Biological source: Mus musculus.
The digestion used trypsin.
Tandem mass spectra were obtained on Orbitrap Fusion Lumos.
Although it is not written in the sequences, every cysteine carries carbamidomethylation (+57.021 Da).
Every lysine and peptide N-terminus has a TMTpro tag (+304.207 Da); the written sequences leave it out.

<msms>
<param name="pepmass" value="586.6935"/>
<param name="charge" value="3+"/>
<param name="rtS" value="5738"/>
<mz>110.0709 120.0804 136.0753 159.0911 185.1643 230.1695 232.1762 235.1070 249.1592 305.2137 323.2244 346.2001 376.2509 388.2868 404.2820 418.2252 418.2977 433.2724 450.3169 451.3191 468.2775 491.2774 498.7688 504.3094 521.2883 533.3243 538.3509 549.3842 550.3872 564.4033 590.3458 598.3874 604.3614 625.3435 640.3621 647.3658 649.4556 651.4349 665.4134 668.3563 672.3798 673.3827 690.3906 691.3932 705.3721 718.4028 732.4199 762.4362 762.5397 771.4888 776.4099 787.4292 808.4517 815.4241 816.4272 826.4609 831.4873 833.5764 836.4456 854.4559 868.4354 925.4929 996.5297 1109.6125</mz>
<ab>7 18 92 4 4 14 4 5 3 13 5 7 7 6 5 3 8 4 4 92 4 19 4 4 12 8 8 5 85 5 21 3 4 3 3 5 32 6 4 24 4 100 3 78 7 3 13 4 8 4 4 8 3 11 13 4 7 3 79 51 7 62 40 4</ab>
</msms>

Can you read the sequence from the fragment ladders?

For precursor m/z 586.6935 and charge 3+: neutral mass 1757.059 Da.

The y series is read from the C-terminus and starts from water plus a proton (19.018):
y1 451.3191: +432.3013 = K(+304.21)
y2 550.3872: +99.0681 = V
y3 649.4556: +99.0684 = V
y4 762.5397: +113.0841 = L/I
y5 833.5764: +71.0367 = A
MH+ exceeds the last y ion by 924.49, corresponding to a gap that this step does not resolve

b series, reading in from the N-terminus, initial value a proton (1.007):
b1 376.2509: +375.2436 = A with the terminal +304.21
b2 491.2774: +115.0265 = D
b3 590.3458: +99.0684 = V
b4 691.3932: +101.0474 = T
b5 854.4559: +163.0627 = Y
b6 925.4929: +71.0370 = A
b7 996.5297: +71.0368 = A
b8 1109.6125: +113.0828 = L/I
From the final b ion to the full peptide (MH+, water subtracted): 630.44 = a gap that this step does not resolve

We match the spectrum to ADVTYAALVVK, calculated mass 1757.058 Da. Telling L from I takes more than these masses.

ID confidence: confident
Labelled peaks: 451.32 (y1), 550.39 (y2), 649.46 (y3), 762.54 (y4), 833.58 (y5), 376.25 (b1), 491.28 (b2), 590.35 (b3), 691.39 (b4), 854.46 (b5), 925.49 (b6), 996.53 (b7), 1109.61 (b8), 673.38 (b4-H2O), 836.45 (b5-H2O), 826.46 (a5), 235.11 (internal YA), 136.08 (imm. Y), 305.21 (whole tag)